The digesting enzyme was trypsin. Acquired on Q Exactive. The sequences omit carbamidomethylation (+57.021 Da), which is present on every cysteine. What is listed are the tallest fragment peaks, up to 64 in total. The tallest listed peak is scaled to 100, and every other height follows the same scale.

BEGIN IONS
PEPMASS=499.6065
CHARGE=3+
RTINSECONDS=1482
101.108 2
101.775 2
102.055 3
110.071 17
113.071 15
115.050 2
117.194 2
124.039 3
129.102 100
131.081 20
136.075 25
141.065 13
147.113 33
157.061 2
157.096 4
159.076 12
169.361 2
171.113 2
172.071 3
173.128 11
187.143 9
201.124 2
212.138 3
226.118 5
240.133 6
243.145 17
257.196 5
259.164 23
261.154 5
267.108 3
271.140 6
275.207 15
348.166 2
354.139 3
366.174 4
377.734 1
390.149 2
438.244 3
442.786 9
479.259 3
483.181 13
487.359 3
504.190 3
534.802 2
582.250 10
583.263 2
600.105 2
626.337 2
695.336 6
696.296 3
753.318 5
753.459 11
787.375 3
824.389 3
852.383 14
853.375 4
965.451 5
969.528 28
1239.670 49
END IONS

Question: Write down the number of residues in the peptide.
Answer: 15 residues in total.

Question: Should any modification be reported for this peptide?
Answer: No modifications to list.

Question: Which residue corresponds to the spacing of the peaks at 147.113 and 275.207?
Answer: Observed 128.094, residue mass 128.095, matched to lysine (K).

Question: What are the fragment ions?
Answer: 129.102 -> y1-H2O, 1239.670 -> y12, 147.113 -> y1, 969.528 -> y8, 131.081 -> a2, 110.071 -> imm. H, 275.207 -> y2, 141.065 -> b2-H2O, 483.181 -> internal-SEHE, 159.076 -> b2, 753.459 -> y6, 240.133 -> b3-H2O, 271.140 -> internal-VGGG, 257.196 -> y2-H2O, 366.174 -> internal-HEV, 487.359 -> y4, 354.139 -> internal-SEH, 102.055 -> imm. E, 479.259 -> internal-HEVI, 172.071 -> internal-GGG, 348.166 -> internal-HEV-H2O, 101.108 -> imm. K, 534.802 -> y9²⁺

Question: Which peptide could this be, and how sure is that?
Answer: GTVGGGVSEHEVIKK
Reliability: secure, 99%

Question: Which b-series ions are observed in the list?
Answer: b2.

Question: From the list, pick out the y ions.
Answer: y1, y2, y4, y6, y8, y9 and y12.

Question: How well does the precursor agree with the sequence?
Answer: m/z calculated: 499.6071. Resulting error: -1.2 ppm.